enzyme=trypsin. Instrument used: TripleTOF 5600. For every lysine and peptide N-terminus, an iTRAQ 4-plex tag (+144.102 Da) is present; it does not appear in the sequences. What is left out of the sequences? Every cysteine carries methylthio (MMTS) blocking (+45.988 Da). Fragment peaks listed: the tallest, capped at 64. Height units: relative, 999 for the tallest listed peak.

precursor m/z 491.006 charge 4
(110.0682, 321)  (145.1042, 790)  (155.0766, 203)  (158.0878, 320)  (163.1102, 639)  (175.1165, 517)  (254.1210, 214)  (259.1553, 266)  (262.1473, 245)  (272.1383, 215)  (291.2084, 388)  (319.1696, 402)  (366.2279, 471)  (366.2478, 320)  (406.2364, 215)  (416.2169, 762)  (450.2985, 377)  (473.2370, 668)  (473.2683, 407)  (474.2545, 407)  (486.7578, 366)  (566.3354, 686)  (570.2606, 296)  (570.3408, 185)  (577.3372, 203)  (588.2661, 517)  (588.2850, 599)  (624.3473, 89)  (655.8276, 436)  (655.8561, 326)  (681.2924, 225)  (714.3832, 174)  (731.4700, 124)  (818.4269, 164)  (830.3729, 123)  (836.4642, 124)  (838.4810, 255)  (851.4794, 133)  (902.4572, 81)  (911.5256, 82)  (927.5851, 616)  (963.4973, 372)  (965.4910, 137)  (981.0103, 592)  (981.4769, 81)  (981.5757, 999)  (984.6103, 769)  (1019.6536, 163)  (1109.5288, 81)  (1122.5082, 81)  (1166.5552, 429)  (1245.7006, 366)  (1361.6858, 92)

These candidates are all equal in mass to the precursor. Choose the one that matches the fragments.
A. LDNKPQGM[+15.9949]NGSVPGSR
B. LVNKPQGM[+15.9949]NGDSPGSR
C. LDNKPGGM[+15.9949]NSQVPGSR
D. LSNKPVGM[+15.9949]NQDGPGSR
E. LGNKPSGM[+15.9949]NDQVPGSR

The answer is D. b and y ions matched in the spectrum: 4 for A, 4 for B, 4 for C, 11 for D and 4 for E.

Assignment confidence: 0.99
Peak identities:
* 984.6103 = b7
* 416.2169 = y4
* 566.3354 = b8++
* 927.5851 = b6
* 981.0103 = precursor++
* 175.1165 = y1
* 588.2661 = y6
* 1166.5552 = y12-CH4SO
* 319.1696 = y3
* 486.7578 = precursor-NH3++++
* 1245.7006 = b9
* 570.2606 = y6-H2O
* 262.1473 = y2
* 731.4700 = b4
* 830.3729 = y8